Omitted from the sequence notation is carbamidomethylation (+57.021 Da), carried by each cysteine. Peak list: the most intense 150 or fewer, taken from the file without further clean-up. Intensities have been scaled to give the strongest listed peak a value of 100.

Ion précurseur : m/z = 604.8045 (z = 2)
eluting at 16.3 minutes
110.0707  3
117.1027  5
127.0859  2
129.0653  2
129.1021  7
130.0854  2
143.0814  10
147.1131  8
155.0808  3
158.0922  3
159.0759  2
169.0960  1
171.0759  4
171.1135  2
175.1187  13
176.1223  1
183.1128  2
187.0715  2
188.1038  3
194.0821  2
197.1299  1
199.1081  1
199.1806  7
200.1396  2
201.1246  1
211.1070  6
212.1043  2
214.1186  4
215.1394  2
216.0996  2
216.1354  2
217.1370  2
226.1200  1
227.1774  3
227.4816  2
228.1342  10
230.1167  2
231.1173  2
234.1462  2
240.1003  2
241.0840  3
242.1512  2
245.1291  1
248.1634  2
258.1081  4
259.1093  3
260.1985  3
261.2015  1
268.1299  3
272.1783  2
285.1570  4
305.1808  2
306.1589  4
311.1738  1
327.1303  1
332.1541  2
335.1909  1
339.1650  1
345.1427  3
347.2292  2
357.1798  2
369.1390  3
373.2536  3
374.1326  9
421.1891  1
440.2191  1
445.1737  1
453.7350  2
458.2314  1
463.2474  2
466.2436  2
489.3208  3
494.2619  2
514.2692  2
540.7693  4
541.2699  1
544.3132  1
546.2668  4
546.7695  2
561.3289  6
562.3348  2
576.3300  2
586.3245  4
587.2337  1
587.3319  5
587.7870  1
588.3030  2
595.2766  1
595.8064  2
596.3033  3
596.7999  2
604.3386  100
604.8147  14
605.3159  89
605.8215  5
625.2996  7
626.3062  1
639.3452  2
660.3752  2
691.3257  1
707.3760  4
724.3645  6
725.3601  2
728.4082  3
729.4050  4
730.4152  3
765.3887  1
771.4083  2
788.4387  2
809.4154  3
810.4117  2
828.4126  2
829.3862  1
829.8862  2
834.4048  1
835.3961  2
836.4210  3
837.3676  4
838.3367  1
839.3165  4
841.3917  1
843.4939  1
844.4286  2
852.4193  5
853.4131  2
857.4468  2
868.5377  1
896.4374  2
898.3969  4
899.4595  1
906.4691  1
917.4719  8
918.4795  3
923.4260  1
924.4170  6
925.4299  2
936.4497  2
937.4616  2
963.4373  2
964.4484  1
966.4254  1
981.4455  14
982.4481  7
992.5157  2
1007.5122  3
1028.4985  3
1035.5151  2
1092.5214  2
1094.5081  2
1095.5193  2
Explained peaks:
147.11 y1
347.23 y3
494.26 y4
625.30 y5
724.36 y6
852.42 y7
228.13 b2
357.18 b3
963.44 b8
129.10 y1-H2O
130.09 y1-NH3
660.38 y6-CH4SO
788.44 y7-CH4SO
834.40 y7-H2O
835.40 y7-NH3
917.47 y8-CH4SO
1092.52 y9-NH3
546.27 y9-H2O 2+
211.11 b2-NH3
339.17 b3-H2O
200.14 a2
595.81 prec-H2O 2+
546.77 y9-H2O 2+ isotope
626.31 y5 isotope
918.48 y8-CH4SO isotope
964.45 b8 isotope
Best hit: VQEQVMM[+15.9949]TVK
Confidence in the match: 0.95
Other contenders: n/a
Monoisotopic mass: 1207.5941 Da
Explained intensity: 15%
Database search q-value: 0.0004
From protein: Plakophilin-1 (PKP1, Q28161)
Position in protein: 41-50
Taxon: Bos taurus
Precursor neutral mass: 1207.594 Da

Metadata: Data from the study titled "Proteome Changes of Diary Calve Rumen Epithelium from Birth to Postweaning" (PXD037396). The sample was prepared from Bos taurus. Sample conditions: strain: Holstein; material: rumen epithelium. Proteins were cut into peptides with trypsin. Recorded with HCD fragmentation (instrument: Q Exactive HF).